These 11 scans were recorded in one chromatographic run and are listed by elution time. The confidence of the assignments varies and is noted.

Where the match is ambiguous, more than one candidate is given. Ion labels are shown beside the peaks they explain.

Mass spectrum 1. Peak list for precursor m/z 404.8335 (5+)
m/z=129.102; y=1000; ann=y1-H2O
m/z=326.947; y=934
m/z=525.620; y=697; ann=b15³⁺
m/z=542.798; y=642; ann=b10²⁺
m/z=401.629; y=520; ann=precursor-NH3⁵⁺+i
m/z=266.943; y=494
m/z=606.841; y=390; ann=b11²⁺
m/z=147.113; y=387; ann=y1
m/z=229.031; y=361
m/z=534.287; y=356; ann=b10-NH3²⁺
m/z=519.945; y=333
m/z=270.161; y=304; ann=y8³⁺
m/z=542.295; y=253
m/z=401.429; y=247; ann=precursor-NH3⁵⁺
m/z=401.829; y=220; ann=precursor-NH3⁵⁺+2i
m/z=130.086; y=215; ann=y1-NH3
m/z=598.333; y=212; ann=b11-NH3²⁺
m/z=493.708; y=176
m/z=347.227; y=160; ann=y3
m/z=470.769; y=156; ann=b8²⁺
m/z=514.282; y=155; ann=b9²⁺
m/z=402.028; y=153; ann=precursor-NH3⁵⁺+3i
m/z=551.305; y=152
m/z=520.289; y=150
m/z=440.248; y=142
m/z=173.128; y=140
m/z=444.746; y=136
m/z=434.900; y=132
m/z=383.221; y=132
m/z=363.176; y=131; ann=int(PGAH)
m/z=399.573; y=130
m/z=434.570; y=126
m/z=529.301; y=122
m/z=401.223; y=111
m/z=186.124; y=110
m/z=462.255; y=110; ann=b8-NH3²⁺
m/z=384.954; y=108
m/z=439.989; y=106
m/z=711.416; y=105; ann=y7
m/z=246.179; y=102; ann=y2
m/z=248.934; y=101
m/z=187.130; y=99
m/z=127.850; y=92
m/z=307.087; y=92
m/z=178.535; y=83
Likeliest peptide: KRAVAREESGKPGAHVTVK
Conf.: firm, 99%
Next best: none found
Calculated mass: 2019.1338 Da
Species: Homo sapiens
Stretches of unproven order: K1-E8, G13-H15

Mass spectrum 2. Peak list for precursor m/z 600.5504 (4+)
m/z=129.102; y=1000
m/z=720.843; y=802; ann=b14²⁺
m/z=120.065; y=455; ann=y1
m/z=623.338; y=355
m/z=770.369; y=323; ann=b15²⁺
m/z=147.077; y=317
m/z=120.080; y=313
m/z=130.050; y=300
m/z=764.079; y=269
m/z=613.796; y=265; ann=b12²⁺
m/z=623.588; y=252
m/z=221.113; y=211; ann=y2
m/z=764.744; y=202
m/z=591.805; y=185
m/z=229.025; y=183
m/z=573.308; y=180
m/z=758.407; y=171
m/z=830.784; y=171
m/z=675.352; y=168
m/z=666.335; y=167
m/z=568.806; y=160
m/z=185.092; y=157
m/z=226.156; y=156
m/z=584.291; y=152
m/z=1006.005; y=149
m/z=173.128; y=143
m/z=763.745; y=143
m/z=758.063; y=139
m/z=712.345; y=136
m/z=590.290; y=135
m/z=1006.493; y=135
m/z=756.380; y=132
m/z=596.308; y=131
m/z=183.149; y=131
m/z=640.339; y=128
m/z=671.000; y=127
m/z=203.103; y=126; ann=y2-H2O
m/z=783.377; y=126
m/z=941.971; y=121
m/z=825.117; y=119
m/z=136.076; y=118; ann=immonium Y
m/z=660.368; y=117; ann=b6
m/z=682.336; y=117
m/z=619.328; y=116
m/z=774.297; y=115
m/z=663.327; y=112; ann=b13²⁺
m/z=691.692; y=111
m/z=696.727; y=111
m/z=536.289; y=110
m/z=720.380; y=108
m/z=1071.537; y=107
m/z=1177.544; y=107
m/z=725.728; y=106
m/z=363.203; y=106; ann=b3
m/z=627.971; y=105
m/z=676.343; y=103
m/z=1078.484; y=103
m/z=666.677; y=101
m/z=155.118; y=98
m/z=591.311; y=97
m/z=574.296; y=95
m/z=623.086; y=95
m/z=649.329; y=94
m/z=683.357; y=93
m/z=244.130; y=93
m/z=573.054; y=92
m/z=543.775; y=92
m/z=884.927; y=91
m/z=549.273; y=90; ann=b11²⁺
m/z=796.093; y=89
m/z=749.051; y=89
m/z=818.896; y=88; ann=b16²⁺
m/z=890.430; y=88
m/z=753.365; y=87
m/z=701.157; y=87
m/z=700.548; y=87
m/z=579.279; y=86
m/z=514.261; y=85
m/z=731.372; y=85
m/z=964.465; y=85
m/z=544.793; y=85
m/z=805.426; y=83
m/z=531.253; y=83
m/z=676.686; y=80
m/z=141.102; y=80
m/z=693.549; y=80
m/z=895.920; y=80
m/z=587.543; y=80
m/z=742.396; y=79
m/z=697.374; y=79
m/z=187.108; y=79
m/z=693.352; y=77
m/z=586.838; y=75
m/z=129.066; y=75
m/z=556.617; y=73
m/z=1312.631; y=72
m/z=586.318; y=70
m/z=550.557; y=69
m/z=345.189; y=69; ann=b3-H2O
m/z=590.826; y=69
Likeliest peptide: KYAPISGGDHAEVDVPKSQQATT
Conf.: good, 90%
Next best: none found
Calculated mass: 2398.1765 Da
Species: Homo sapiens
Stretches of unproven order: K1-A3, P4-S6, G7-A11, K17-A21

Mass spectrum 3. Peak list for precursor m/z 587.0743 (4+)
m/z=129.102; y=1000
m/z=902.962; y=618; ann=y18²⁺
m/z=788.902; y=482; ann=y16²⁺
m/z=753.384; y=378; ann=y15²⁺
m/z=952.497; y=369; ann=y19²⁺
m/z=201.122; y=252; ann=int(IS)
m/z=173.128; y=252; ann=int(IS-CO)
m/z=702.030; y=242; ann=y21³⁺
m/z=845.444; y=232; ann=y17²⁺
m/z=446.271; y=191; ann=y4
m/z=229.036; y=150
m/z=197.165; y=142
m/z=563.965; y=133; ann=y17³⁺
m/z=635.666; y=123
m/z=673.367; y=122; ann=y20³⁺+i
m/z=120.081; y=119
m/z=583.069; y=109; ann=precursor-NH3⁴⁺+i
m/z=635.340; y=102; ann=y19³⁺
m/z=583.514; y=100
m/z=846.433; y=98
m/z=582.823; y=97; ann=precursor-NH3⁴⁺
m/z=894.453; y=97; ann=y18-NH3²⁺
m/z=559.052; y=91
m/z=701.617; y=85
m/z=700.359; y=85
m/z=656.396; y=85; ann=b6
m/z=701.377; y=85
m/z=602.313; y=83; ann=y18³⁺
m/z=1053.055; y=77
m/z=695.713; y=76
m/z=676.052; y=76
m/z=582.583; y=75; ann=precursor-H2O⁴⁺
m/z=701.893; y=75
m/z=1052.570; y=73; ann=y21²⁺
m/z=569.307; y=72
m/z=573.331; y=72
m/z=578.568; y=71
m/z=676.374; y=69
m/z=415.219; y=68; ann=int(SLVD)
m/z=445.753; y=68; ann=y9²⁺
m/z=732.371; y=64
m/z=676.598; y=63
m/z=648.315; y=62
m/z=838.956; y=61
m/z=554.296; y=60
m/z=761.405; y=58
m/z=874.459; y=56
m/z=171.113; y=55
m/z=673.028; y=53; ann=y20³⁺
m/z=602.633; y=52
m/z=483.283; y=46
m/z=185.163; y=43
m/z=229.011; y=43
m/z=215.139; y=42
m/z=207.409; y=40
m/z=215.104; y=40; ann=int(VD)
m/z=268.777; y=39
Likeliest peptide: KISLVDLAGSERADSTGAKGTRL
Conf.: good, 90%
Next best: none found
Calculated mass: 2344.2710 Da
Stretches of unproven order: K1-I2, G9-D14, S15-K19, G20-L23

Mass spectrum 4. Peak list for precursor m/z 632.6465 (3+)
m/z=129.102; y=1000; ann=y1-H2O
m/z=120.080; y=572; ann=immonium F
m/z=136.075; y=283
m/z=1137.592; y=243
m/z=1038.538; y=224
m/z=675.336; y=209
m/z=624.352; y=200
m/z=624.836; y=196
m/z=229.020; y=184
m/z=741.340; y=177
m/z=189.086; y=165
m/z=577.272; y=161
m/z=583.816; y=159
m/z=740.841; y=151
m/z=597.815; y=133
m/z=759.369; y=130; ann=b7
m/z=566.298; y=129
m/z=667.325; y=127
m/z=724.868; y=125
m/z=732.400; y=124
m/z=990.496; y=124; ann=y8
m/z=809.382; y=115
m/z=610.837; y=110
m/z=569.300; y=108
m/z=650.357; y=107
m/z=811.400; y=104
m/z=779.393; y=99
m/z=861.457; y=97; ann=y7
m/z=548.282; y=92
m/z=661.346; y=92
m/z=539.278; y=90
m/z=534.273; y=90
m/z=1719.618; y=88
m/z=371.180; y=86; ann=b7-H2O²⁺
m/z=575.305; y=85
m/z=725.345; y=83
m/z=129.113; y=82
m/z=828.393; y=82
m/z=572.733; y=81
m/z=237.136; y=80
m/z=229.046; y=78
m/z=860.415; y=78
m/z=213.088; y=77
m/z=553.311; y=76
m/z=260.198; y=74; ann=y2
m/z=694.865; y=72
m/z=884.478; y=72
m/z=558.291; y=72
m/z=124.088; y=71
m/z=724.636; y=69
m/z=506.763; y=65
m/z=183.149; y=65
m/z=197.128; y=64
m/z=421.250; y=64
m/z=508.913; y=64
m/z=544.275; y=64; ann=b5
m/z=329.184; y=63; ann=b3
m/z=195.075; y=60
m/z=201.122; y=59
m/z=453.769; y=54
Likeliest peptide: KAESQNTFEETELELK
Conf.: good, 90%
Next best: none found
Calculated mass: 1894.9160 Da
Species: Homo sapiens
Stretches of unproven order: K1-E3, S4-Q5, N6-T7, E10-E14, L15-K16

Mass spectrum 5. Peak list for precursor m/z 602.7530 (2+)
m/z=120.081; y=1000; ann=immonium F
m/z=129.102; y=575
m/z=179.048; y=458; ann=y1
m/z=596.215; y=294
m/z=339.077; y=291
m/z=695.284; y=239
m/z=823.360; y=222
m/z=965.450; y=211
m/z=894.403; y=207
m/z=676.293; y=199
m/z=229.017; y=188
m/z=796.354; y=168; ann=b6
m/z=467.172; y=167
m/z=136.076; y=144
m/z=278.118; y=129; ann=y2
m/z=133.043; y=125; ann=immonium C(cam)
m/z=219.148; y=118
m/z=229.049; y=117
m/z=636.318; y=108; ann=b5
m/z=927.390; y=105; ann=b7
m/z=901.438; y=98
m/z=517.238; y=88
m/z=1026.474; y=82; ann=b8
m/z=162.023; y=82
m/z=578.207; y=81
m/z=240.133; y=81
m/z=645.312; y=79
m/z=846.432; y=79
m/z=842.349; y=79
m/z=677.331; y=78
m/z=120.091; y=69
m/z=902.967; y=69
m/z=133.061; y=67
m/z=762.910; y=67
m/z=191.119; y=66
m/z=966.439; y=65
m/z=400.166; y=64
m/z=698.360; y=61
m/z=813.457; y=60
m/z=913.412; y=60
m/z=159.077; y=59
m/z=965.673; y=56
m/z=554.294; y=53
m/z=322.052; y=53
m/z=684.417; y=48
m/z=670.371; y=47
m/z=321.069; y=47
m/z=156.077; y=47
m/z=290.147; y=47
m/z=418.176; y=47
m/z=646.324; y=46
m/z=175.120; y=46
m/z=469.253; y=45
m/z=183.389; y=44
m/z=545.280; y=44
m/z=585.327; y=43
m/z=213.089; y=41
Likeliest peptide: KSC[Carbamidomethyl]FLC[Carbamidomethyl]MVC[Carbamidomethyl]
Conf.: firm, 99%
Next best: none found
Calculated mass: 1203.4909 Da
Species: Homo sapiens
Stretches of unproven order: K1-L5
Looks chimeric with: KAVM[Oxidation]DDFAAFVEKC[Carbamidomethyl]C[Carbamidomethyl] (3+), giving 339.077 (y2) | 467.172 (y3) | 596.215 (y4) | 676.293 (b6) | 695.284 (y5) | 894.403 (b8)

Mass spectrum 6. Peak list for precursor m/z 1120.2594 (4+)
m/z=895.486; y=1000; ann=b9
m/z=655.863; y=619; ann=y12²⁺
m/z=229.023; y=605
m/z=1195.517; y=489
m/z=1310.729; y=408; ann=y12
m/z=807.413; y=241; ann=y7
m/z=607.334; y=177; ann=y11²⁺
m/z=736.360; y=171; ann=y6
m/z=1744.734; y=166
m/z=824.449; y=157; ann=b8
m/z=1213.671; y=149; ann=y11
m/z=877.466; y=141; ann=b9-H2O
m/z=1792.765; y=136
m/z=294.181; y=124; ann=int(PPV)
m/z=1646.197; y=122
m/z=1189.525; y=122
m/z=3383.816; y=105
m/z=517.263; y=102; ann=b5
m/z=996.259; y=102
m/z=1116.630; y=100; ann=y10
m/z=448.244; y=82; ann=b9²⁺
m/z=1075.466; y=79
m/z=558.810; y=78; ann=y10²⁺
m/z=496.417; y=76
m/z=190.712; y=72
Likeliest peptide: KTASEPPLAPPVSEEEDEEEEEEEDENEPPPVIAPRPEHT
Conf.: tentative, 60%
Next best: another sequence or form (tentative, 40%)

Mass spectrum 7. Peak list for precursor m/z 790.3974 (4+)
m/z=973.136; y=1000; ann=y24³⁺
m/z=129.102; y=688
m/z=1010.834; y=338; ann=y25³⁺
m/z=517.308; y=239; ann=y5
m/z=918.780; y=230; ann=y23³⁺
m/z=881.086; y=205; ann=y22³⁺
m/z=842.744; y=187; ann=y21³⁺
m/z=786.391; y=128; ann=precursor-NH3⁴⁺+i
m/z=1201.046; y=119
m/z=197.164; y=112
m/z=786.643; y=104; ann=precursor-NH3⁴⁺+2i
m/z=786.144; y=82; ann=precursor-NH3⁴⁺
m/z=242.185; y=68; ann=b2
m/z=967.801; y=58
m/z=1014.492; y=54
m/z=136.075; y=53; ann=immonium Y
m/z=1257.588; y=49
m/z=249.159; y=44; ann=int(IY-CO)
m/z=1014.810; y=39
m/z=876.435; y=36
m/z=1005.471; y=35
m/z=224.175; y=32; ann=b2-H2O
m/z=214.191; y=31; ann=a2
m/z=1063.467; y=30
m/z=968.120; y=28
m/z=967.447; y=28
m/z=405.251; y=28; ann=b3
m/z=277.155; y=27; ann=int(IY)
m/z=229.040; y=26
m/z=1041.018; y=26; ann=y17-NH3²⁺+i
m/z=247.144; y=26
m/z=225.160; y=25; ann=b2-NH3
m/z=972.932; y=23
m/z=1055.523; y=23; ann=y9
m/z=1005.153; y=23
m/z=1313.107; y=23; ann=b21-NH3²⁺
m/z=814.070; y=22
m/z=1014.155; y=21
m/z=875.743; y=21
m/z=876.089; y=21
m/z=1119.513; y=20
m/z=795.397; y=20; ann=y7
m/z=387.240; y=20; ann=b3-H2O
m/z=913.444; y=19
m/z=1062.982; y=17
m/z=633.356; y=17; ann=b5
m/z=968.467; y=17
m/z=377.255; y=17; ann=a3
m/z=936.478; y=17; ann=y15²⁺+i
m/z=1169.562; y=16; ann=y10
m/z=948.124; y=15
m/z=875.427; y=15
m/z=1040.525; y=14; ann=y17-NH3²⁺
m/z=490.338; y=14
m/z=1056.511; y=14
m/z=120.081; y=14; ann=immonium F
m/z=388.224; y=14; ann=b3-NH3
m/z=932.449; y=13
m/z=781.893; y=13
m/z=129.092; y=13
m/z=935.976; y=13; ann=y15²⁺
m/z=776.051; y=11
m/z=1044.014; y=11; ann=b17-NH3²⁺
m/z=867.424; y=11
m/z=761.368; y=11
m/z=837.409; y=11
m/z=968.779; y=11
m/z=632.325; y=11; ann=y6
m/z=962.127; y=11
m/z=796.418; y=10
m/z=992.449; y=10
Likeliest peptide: KIYIDSNNNPERFLRENPYYDSRVVG
Conf.: good, 90%
Next best: none found
Calculated mass: 3157.5581 Da
Species: Homo sapiens
Stretches of unproven order: S6-E11, R12-E16, P18-Y19, S22-G26

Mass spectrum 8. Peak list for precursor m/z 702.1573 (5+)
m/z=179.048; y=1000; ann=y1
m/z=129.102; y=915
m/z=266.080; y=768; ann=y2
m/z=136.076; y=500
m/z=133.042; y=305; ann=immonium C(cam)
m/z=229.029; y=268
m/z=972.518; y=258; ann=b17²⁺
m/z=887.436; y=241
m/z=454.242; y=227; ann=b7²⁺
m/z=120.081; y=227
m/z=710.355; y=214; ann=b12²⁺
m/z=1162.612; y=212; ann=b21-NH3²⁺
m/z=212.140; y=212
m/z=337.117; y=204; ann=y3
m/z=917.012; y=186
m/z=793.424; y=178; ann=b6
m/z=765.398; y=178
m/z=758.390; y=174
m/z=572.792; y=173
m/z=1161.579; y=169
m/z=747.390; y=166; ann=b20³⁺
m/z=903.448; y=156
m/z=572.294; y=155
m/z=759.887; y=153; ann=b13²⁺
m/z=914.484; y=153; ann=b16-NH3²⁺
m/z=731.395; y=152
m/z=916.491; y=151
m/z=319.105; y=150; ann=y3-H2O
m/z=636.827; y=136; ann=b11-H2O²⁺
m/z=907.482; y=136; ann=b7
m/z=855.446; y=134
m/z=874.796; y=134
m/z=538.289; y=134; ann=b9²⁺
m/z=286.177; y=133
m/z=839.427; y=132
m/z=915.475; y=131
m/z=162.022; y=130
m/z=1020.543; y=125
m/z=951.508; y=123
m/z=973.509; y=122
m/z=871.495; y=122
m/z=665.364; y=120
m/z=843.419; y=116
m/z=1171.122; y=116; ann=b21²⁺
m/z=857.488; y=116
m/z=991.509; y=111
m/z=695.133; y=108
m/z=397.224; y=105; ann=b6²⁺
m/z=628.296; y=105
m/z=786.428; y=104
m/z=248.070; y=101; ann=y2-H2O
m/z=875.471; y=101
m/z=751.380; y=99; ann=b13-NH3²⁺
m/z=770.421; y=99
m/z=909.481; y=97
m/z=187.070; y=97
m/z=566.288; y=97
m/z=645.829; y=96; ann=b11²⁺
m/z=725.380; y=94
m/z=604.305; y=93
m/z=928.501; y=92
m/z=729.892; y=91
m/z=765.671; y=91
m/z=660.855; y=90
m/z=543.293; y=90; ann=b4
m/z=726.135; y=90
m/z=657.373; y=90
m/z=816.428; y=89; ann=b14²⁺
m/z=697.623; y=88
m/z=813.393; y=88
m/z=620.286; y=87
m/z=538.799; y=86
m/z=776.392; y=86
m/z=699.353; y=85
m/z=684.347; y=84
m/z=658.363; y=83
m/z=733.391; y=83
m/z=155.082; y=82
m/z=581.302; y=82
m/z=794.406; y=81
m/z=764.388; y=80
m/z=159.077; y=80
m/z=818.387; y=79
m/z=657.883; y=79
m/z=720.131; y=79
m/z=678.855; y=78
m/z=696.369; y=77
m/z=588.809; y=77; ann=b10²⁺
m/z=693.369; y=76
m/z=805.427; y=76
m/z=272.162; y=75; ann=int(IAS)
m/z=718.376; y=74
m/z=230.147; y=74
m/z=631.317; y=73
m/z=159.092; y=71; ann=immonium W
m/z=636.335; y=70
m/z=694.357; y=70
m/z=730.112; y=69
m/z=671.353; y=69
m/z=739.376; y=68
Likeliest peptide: KWIDIHNPATNEVIGRVPQATKAEMDAAIASC[Carbamidomethyl]
Conf.: good, 90%
Next best: none found
Calculated mass: 3505.7446 Da
Species: Homo sapiens
Stretches of unproven order: K1-D4, I5-H6, P8-A9, G15-V17, P18-A20, K22-I29

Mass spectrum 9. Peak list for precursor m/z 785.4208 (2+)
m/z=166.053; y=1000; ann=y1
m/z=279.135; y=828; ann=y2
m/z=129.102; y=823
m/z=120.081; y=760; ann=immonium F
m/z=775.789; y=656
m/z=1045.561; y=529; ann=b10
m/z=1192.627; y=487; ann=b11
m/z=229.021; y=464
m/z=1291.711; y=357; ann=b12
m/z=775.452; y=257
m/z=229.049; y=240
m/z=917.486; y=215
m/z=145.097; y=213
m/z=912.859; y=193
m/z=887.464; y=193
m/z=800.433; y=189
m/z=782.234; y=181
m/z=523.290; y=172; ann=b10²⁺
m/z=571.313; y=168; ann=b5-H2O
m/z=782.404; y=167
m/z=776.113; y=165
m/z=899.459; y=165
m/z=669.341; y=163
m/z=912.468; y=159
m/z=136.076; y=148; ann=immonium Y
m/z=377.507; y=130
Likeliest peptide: KLYSPSQIGAFVLM[Oxidation]
Conf.: good, 90%
Next best: none found
Calculated mass: 1568.8273 Da
Species: Homo sapiens
Stretches of unproven order: K1-A10

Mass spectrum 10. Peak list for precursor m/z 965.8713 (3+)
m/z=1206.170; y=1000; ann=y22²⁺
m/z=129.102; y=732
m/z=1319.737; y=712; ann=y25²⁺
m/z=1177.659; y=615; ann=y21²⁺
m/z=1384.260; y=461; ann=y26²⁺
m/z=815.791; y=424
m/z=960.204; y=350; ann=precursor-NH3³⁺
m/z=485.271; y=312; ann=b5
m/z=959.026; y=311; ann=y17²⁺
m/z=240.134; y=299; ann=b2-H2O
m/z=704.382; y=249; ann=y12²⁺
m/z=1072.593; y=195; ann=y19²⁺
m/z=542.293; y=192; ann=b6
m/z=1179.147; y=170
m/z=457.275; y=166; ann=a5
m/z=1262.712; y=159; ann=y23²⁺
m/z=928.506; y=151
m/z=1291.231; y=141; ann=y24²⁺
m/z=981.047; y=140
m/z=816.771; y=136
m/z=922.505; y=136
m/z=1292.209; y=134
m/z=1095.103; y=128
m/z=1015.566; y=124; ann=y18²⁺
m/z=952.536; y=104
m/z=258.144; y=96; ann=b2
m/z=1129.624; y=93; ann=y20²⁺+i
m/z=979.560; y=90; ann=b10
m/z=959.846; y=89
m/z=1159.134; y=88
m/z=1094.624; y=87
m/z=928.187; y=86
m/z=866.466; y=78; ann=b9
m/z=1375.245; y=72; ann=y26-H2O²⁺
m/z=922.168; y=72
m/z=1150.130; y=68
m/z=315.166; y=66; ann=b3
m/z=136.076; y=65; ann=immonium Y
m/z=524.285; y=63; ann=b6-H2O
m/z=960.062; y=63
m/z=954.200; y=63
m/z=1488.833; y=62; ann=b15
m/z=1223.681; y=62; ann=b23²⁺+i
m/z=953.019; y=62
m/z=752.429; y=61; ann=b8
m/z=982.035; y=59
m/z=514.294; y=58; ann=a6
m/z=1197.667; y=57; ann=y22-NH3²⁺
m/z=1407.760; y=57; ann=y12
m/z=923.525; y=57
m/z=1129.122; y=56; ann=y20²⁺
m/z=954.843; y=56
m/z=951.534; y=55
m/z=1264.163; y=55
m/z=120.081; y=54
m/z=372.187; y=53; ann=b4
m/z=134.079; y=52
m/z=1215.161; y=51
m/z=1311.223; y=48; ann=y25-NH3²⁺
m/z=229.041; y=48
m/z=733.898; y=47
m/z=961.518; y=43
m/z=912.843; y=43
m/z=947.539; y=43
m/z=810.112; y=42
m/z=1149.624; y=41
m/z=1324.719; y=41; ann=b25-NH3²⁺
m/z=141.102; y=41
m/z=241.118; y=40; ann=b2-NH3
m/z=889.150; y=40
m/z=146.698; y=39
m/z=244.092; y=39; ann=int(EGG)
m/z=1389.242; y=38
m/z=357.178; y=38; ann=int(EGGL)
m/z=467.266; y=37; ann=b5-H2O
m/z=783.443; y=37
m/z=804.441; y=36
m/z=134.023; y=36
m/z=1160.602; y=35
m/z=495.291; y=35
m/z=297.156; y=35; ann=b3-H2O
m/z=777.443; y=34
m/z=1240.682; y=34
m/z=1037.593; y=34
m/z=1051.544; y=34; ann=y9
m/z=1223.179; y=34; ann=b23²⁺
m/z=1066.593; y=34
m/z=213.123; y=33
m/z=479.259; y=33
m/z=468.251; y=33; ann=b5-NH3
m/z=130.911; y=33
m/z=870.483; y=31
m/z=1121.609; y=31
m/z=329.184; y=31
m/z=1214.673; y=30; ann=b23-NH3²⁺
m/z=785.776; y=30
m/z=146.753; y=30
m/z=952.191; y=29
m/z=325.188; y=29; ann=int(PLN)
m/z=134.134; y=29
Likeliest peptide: KEGGLGPLNIPLLADVTRRLSEDYGVL
Conf.: firm, 99%
Next best: none found
Calculated mass: 2894.5866 Da
Species: Homo sapiens
Stretches of unproven order: P11-D15, V16-R18, R19-D23, Y24-L27

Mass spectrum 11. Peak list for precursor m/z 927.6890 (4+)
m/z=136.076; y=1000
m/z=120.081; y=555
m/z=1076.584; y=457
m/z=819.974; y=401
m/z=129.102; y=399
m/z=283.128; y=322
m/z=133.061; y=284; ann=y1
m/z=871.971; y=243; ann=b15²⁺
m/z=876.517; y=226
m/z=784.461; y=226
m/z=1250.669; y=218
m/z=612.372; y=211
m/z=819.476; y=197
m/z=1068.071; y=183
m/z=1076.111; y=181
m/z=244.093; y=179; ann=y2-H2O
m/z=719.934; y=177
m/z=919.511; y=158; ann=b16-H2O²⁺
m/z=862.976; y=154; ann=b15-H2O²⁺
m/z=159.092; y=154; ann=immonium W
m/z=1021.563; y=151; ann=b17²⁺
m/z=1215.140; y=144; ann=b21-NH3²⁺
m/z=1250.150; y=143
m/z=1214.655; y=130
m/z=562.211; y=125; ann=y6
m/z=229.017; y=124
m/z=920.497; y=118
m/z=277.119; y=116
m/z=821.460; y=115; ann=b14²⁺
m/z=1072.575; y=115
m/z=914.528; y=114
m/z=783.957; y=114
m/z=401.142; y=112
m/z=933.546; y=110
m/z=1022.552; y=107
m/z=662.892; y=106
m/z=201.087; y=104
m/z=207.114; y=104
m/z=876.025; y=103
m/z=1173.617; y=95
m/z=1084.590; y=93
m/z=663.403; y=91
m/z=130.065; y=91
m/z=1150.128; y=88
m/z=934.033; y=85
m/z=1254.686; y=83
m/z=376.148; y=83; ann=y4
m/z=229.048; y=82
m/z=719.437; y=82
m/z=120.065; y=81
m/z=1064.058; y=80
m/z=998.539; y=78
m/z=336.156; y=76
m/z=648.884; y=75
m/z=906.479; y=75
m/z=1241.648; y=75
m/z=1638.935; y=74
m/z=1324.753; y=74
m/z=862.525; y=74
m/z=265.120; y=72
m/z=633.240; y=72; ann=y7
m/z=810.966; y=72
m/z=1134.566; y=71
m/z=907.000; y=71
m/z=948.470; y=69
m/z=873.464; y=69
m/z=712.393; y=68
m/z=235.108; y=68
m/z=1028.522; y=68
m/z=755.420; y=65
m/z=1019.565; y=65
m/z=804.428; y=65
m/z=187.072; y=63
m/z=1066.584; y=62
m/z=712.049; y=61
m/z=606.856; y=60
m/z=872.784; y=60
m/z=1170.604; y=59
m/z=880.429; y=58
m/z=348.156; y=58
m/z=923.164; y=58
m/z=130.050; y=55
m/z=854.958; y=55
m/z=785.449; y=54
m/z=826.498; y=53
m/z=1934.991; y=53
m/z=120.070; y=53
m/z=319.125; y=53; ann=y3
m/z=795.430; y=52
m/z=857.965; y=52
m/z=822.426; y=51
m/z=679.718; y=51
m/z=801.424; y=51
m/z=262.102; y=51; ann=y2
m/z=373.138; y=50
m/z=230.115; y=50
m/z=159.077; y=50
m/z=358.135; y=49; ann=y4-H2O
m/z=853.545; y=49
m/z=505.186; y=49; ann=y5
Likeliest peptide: KDSTLIMQLLRDNLTLWTSDTQGDEAEAGEGGEN
Conf.: good, 90%
Next best: none found
Calculated mass: 3706.7268 Da
Species: Homo sapiens
Stretches of unproven order: K1-L14, L16-W17, T18-E27

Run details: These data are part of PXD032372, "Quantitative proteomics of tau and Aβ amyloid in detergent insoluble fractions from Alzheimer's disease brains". Species sampled: Homo sapiens. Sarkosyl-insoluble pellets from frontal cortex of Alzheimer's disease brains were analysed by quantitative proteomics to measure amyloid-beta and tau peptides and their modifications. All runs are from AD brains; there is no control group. Conditions of this sample: material: frontal cortex; clinical group: Alzheimer's disease. Protein digestion was performed with Lys-N. How were the spectra acquired? On Orbitrap Eclipse, using HCD.